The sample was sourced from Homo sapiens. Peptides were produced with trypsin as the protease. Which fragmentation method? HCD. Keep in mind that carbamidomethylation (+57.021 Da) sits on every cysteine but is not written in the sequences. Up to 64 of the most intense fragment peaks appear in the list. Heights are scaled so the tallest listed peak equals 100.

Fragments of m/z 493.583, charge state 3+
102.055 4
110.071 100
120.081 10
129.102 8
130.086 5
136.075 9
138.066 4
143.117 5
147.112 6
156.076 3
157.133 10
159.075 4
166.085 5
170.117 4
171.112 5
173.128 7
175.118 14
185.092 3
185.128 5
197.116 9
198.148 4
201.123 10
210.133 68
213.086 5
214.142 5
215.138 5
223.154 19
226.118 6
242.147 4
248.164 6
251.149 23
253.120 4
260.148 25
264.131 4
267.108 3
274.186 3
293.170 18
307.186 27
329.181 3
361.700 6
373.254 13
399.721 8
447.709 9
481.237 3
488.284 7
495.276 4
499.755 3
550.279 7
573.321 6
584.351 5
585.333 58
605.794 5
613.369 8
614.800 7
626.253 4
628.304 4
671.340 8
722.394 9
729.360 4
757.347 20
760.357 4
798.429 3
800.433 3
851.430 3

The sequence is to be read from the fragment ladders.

Charge 3+ and m/z 493.583 put the neutral mass of the precursor at 1477.727 Da.

From the C-terminus, the y series, with water plus one proton (19.018) as its origin:
y1 175.118: +156.100 = R
y2 274.186: +99.068 = V
y3 373.254: +99.068 = V
y4 488.284: +115.030 = a gap consistent with D
y5 585.333: +97.049 = P
y6 722.394: +137.061 = H
y7 851.430: +129.036 = E
From the final y ion to the full peptide (MH+): 627.30 = unidentified residues

b series (read from the N-terminus; start 1.007, a proton):
b2 251.149: +250.142 = a gap that fits H + L/I (order open)
b4 481.237: +230.088 = a gap that fits E + T (order open)
b5 628.304: +147.067 = F
b6 757.347: +129.043 = E

Putting the steps together: [250.142][230.088]FEHP[115.030]VVR. This is not a full sequence.

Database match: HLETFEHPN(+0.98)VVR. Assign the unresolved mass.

Gap 250.142 -> HL (250.143)
Gap 230.088 -> ET (230.090)
Gap 115.030 -> N(+0.98) (115.027)
Peptide mass: 1477.731 Da (calculated).

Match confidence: 99%
What each peak is: {"110.071": "imm(H)", "585.333": "y5", "251.149": "b2", "757.347": "b6", "223.154": "a2", "293.170": "y5^2", "175.118": "y1", "373.254": "y3", "120.081": "imm(F)", "447.709": "b7^2", "722.394": "y6", "671.340": "y11^2", "614.800": "y10^2", "550.279": "y9^2", "488.284": "y4", "361.700": "y6^2", "213.086": "int. PN(+0.98)", "605.794": "y10-H2O^2", "102.055": "imm(E)", "628.304": "b5", "499.755": "y8^2", "851.430": "y7", "481.237": "b4", "185.092": "int. PN(+0.98)-CO", "274.186": "y2", "267.108": "int. EH"}